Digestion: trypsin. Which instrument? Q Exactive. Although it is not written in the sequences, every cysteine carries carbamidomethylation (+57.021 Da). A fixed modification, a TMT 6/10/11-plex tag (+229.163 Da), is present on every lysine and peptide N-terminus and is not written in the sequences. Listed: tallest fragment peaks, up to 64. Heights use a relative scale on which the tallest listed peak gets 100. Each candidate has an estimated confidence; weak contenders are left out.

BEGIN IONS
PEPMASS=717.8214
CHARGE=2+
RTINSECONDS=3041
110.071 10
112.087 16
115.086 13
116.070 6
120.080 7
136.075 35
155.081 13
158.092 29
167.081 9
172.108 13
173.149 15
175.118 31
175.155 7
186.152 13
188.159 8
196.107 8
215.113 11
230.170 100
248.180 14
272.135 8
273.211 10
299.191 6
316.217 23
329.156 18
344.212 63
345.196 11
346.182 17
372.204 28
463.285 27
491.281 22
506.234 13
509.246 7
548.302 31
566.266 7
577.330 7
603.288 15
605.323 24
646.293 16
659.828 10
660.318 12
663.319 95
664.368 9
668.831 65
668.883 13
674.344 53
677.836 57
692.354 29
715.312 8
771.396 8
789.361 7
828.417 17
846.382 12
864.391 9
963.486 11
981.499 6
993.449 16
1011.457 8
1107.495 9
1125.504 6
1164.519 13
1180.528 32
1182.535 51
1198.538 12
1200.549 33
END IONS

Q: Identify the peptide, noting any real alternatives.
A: NFGGS[Phospho]PGYGGGR
Posterior probability: 0.99

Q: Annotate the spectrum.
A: imm R-NH3 112.087, imm F 120.080, imm Y 136.075, internal PG 155.081, y(1)-NH3 158.092, y(1) 175.118, y(2)-NH3 215.113, tag ion 230.170, y(3)-NH3 272.135, a(1) 316.217, y(4)-NH3 329.156, b(1) 344.212, y(4) 346.182, a(2) 463.285, b(2) 491.281, y(5) 509.246, b(3) 548.302, y(6) 566.266, a(4) 577.330, b(4) 605.323, y(7)-NH3 646.293, y(7) 663.319, precursor-H3PO4^2+ 668.831, b(5)-H3PO4 674.344, b(6)-H3PO4 771.396, y(9)-H3PO4 789.361, b(7)-H3PO4 828.417, y(10)-H3PO4 846.382, y(11)-H3PO4 993.449

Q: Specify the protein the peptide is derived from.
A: Heterogeneous nuclear ribonucleoproteins A2/B1 (HNRNPA2B1, P22626), residues 255 to 266.

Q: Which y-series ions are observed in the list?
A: y1, y4, y5, y6 and y7.

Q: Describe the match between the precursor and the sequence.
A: The calculated m/z equals 717.8219; accordingly, the error equals -0.7 ppm.

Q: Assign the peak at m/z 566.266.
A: mz=566.266; ion=y(6); description=the last 6 residues (GYGGGR), charge 1+